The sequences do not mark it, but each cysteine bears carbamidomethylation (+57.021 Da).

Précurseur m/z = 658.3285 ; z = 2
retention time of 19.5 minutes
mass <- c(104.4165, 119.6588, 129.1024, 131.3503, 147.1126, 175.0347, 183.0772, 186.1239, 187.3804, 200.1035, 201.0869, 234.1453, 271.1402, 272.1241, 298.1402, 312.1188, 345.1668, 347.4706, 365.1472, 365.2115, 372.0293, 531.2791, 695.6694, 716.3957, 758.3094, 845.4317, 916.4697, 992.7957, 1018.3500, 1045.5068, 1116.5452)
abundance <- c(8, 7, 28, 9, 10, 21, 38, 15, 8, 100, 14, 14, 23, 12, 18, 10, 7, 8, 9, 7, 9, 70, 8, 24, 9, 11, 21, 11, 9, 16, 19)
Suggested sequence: AQAEAEGKPAESK (very strong, 99%)
Error: +0.7 ppm | Order not shown by the fragments: A1-Q2, G7-K8, P9-E11
Fragment assignments: 147.1126 y1; 234.1453 y2; 531.2791 y5; 716.3957 y7; 845.4317 y8; 916.4697 y9; 1045.5068 y10; 1116.5452 y11; 200.1035 b2; 271.1402 b3; 129.1024 y1-H2O; 183.0772 b2-NH3; 186.1239 internal GK; 201.0869 internal AE; 272.1241 internal AEA; 298.1402 internal PAE

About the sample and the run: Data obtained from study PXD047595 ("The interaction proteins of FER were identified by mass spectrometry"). Material from Arabidopsis thaliana was analysed. Sample details: genotype: FER-GFP transgenic; treatment: FER-GFP pull-down. Proteolysis: trypsin. Setup: Q Exactive Plus, HCD.